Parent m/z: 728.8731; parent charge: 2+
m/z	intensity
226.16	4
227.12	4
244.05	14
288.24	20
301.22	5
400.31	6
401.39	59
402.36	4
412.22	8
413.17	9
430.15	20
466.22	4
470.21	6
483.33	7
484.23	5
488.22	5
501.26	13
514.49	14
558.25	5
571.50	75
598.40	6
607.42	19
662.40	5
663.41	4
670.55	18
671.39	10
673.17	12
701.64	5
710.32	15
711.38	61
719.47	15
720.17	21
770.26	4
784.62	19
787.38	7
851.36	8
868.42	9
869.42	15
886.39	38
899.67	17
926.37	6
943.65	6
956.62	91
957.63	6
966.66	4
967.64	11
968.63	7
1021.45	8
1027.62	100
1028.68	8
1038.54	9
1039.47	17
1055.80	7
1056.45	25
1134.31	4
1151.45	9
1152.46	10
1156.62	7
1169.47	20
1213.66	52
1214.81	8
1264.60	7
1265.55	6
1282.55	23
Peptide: DQGEAGDNVGLLLR (firm)
Calculated mass: 1455.7318 Da
Precursor error: -0.1 ppm
Intensity explained: 82%
Order not shown by the fragments: D1-Q2
Assignments:
226.16	4	b2-H2O
227.12	4	b2-NH3
244.05	14	b2
288.24	20	y2
301.22	5	b3
400.31	6	unknown
401.39	59	y3
402.36	4	y3 isotope
412.22	8	b4-H2O
413.17	9	b4-NH3
430.15	20	b4
466.22	4	unknown
470.21	6	unknown
483.33	7	b5-H2O
484.23	5	unknown
488.22	5	unknown
501.26	13	b5
514.49	14	y4
558.25	5	b6
571.50	75	y5
598.40	6	unknown
607.42	19	y12^2
662.40	5	unknown
663.41	4	unknown
670.55	18	y6
671.39	10	y6 isotope
673.17	12	b7
701.64	5	unknown
710.32	15	unknown
711.38	61	unknown
719.47	15	unknown
720.17	21	precursor-H2O^2
770.26	4	b8-NH3
784.62	19	y7
787.38	7	b8
851.36	8	unknown
868.42	9	b9-H2O
869.42	15	b9-NH3
886.39	38	b9
899.67	17	y8
926.37	6	b10-NH3
943.65	6	b10
956.62	91	y9
957.63	6	y9 isotope
966.66	4	unknown
967.64	11	unknown
968.63	7	unknown
1021.45	8	unknown
1027.62	100	y10
1028.68	8	y10 isotope
1038.54	9	b11-H2O
1039.47	17	b11-NH3
1055.80	7	unknown
1056.45	25	b11
1134.31	4	unknown
1151.45	9	b12-H2O
1152.46	10	b12-NH3
1156.62	7	y11
1169.47	20	b12
1213.66	52	y12
1214.81	8	y12 isotope
1264.60	7	b13-H2O
1265.55	6	unknown
1282.55	23	b13

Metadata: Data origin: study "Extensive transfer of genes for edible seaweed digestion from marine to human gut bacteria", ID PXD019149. organism=Bacteroides thetaiotaomicron. Bacteroides thetaiotaomicron strain 3731 was grown on seaweed-derived carrageenan or galactose as the sole carbon source, in triplicate. Soluble, secreted and membrane proteomes were enriched and analysed by LC-MS/MS to find proteins used in seaweed polysaccharide degradation. Peptides were generated by digestion with trypsin. Mass spectrometer: LTQ Orbitrap Classic. Fragment tolerance: 0.5 m/z.